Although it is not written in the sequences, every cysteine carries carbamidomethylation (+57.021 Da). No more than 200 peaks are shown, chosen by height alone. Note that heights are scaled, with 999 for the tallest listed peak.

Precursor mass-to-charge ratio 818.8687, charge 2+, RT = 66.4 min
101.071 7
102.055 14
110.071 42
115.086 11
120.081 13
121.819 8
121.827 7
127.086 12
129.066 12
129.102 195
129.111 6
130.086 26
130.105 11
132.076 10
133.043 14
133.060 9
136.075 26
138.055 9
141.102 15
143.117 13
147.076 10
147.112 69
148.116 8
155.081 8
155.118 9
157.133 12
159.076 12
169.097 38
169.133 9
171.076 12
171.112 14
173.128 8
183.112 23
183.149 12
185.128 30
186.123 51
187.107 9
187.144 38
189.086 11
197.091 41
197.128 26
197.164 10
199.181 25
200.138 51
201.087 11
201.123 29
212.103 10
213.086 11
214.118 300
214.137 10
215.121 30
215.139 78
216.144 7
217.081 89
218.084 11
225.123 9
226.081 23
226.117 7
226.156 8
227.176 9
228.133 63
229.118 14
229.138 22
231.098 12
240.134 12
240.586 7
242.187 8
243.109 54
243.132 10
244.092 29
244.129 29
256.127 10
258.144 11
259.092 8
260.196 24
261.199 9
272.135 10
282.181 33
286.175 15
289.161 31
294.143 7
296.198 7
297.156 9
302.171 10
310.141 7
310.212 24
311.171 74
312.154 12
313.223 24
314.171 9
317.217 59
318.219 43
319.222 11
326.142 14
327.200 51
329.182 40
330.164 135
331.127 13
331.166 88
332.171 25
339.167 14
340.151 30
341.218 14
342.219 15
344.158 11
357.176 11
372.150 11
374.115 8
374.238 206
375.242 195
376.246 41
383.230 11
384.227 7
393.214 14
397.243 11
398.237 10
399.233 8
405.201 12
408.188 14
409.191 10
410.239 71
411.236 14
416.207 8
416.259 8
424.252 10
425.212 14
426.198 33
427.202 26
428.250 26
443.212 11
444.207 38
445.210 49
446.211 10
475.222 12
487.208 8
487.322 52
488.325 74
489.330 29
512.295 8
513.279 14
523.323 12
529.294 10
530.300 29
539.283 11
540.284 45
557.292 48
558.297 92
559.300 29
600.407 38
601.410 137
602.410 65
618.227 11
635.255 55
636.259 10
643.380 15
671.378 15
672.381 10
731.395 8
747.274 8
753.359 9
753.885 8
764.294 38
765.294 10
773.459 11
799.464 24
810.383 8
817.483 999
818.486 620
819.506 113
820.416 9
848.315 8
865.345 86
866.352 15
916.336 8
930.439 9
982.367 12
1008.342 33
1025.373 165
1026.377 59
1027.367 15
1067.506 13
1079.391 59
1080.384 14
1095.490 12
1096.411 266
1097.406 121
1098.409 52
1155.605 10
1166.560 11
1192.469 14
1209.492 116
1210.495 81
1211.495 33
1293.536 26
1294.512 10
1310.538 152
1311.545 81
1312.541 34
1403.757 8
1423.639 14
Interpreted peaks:
mz,ion
102.055,Imm-E
129.111,Imm-R
133.043,Imm-C(cam)
133.060,y(1)
186.123,a(2)
197.091,b(2)-17
214.118,b(2)
215.121,b(2) isotope
272.135,y(2)-17
286.175,internal TLA
289.161,y(2)
311.171,internal NIT-18
327.200,b(3)
329.182,internal NIT
410.239,b(4)-18
428.250,b(4)
475.222,y(4)
523.323,b(5)-18
618.227,y(5)-17
635.255,y(5)
636.259,y(5) isotope
747.274,y(6)-17
764.294,y(6)
765.294,y(6) isotope
848.315,y(7)-17
865.345,y(7)
866.352,y(7) isotope
1008.342,y(8)-17
1025.373,y(8)
1026.377,y(8) isotope
1079.391,y(9)-17
1096.411,y(9)
1097.406,y(9) isotope
1098.409,y(9) 2nd isotope
1192.469,y(10)-17
1209.492,y(10)
1210.495,y(10) isotope
1211.495,y(10) 2nd isotope
1310.538,y(11)
1311.545,y(11) isotope
1312.541,y(11) 2nd isotope
1423.639,y(12)
Top hit: VNITLACTECGERN (very likely)
Mods: only the fixed ones
Theoretical neutral mass: 1635.7345 Da
Mass error: -7.1 ppm
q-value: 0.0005
Protein match: Large ribosomal subunit protein bL33A (rpmGA, P56849)
Observed mass: 1635.723 Da
Specificity: one end was not made by the enzyme

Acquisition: This sample is of Bacillus subtilis subsp. subtilis str. 168 origin. Conditions of this sample: strain: 168 trp+; material: cells (intracellular proteins); extract: Lys-C digest; method: Q Exactive, HCD. Peptide fragmentation: HCD.